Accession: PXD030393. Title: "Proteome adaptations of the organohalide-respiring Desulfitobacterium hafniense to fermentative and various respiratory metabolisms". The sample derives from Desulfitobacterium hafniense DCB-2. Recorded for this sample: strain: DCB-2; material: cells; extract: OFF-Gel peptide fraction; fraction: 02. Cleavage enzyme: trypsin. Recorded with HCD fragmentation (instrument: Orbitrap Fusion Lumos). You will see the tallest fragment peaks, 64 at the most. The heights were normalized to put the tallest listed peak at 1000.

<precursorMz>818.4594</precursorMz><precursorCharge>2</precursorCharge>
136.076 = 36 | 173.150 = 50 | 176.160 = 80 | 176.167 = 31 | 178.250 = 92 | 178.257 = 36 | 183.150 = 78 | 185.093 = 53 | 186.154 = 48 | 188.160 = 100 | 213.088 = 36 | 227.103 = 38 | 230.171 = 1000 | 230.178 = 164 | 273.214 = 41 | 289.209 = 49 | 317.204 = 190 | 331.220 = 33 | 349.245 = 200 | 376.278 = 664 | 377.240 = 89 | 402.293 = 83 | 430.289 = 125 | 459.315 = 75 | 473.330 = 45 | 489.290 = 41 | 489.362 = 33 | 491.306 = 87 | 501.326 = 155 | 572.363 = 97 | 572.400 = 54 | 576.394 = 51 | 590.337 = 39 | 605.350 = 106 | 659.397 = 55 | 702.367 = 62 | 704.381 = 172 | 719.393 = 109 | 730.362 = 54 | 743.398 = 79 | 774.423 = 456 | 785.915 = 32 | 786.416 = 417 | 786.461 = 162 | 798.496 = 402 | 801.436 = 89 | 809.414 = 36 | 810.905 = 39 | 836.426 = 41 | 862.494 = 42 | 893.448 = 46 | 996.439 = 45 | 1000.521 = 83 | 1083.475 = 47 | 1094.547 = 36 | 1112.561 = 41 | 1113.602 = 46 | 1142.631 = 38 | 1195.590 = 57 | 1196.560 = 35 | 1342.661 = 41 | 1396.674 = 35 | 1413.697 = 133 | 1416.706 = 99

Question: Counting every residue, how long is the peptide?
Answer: Residue count: 11.

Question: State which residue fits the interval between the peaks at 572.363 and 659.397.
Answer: That is a gap of 87.034, so it matches serine (S) (residue mass 87.032).

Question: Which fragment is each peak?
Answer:
y1: 376.28
y5: 862.49
b1: 317.20
b2: 430.29
b3: 501.33
b4: 572.36
b5: 659.40
b6: 774.42
b8: 1000.52
b9: 1113.60
y2-64: 459.32
y3-64: 572.40
y5-64: 798.50
y9-64: 1142.63
a1: 289.21
a2: 402.29
a3: 473.33
precursor-64^2+: 786.46
intact tag: 230.17

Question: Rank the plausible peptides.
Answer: (tmt)-SIAASDPELM(ox)K(tmt) (confidence 99%)